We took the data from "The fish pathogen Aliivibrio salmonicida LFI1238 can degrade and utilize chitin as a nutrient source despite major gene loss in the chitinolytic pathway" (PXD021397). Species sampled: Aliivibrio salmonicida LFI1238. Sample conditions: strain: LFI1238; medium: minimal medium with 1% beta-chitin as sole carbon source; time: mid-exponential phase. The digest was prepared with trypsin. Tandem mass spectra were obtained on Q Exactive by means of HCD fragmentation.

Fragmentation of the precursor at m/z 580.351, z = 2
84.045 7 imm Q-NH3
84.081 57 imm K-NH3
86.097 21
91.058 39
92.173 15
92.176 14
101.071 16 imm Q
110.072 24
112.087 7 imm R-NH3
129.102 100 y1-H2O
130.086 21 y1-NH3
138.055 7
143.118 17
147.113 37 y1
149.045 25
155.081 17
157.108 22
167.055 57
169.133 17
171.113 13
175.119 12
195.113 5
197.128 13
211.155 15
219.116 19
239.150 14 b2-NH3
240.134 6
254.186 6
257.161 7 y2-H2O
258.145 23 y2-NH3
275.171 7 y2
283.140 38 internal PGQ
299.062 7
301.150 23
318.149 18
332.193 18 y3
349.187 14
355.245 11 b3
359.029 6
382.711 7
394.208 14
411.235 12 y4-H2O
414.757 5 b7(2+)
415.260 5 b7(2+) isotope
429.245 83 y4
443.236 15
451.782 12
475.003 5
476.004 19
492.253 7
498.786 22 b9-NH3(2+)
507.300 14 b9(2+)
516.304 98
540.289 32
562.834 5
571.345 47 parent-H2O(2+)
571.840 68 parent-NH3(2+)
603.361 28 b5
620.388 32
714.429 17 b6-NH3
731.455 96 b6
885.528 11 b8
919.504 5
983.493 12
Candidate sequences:
#1 RVVTFKPGQK, very strong, 99%
Modified residues: none | Theoretical neutral mass: 1158.6873 Da | Bond coverage: 6 of 9 | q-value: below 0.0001 | Source protein: Integration host factor subunit alpha (ihfA, B6EN06) | Protein positions: 77-86 | Taxon: Aliivibrio salmonicida | Order taken from the database: R1-V3, T4-F5